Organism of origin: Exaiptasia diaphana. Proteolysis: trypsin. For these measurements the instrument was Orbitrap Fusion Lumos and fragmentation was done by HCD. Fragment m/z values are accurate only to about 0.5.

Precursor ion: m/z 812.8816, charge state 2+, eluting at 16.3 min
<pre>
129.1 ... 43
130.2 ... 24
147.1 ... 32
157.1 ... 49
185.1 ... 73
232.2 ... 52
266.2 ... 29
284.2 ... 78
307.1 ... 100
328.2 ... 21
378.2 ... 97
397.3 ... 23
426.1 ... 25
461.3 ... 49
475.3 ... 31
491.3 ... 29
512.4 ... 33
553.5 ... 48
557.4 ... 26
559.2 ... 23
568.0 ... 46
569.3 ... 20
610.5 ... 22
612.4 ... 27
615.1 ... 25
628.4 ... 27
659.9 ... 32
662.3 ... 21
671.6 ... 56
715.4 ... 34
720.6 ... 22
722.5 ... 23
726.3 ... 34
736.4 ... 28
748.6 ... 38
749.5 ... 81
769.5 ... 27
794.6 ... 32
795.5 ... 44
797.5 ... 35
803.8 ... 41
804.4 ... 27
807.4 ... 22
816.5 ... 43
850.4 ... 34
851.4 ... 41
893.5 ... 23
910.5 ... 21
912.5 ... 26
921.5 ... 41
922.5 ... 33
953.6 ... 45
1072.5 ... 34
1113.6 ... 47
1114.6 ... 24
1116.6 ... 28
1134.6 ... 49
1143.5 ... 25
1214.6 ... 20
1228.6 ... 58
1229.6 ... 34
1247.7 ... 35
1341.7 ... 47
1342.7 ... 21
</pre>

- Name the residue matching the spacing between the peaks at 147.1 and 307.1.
  Gap of 160.0 observed, consistent with residue mass 160.0 for cysteine (C) with carbamidomethylation.

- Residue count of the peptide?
  Residues: 14.

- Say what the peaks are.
  y_1	147.1
y_2	307.1
y_3	378.2
y_4	491.3
y_5	628.4
y_6	715.4
y_7	816.5
y_8	953.6
y_9	1113.6
y_9 2+	557.4
y_10	1228.6
y_10 2+	615.1
y_11	1341.7
y_11 2+	671.6
y_13 2+	769.5
b_2	185.1
b_3	284.2
b_4	397.3
b_5	512.4
b_8	910.5
b_10	1134.6
b_10 2+	568.0
b_11	1247.7
b_12 2+	659.9
y_1-H2O	129.1
b_3-H2O	266.2
b_10-H2O	1116.6
a_2	157.1
precursor-H2O 2+	803.8
y_9 13C	1114.6
y_10 13C	1229.6
y_11 13C	1342.7

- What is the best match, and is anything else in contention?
  SPVLDC[Carbamidomethyl]HTSHIAC[Carbamidomethyl]K - near certain

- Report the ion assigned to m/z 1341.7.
  Peak at m/z 1341.7, assigned y_11: the last 11 residues (LDCHTSHIACK), charge 1+.

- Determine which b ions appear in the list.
  b2, b3, b4, b5, b8, b10, b11 and b12.

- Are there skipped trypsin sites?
  No missed cleavages.

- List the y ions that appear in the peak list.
  y1, y2, y3, y4, y5, y6, y7, y8, y9, y10, y11 and y13.